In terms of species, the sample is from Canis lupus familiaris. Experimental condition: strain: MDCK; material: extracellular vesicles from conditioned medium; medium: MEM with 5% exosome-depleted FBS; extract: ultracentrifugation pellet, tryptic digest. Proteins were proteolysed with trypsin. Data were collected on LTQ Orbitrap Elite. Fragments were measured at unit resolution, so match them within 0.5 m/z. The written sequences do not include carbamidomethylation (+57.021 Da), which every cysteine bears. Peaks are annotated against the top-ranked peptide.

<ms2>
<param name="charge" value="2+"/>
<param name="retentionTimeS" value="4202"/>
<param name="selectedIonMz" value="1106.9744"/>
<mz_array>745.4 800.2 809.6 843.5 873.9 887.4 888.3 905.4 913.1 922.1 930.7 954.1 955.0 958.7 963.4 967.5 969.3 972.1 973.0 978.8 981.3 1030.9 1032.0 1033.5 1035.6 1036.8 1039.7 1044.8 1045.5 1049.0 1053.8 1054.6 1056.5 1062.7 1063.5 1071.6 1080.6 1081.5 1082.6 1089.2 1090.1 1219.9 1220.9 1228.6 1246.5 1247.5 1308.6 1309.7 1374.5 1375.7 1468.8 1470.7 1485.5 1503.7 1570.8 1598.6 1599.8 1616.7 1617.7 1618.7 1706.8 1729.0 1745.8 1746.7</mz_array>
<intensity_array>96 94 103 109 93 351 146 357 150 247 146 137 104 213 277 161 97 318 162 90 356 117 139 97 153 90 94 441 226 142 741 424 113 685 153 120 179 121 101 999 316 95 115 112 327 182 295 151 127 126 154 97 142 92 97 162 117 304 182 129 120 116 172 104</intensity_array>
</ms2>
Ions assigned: y8 = 967.5 | y9 +D = 1082.6 | y11 +PE = 1308.6 | y12 +C = 1468.8 | y14 +HT = 1706.8 | b6 = 745.4 | b7 +C = 905.4 | b10 +PED = 1246.5 | b11 +K = 1374.5 | b12 +E = 1503.7 | b13 +I = 1616.7 | b14 +E = 1745.8 | b17(2+) +NTY = 1062.7 | b7-H2O = 887.4 | b10-H2O = 1228.6 | b7-H2O iso1 = 888.3 | b10 iso1 = 1247.5 | y11 iso1 = 1309.7 | b11 iso1 = 1375.7 | b13 iso1 = 1617.7 | b14 iso1 = 1746.7
Proposed peptide: EEFTHTCPEDKEIENTYA
Confidence: very high, 99%
Other candidates: none found
Modified residues: only the fixed ones; Chemical formula: C94H137N23O37S; Calculated monoisotopic mass: 2211.9266 Da; Precursor error: +3.4 ppm; Bonds covered: 10 of 17; Protein match: Chloride intracellular channel protein (CLIC2, A0A8C0TF26); Protein's organism: Canis lupus; Precursor neutral mass: 2211.934 Da; Residues whose order the peaks leave open: E1-T4, H5-T6, P8-E9, N15-Y17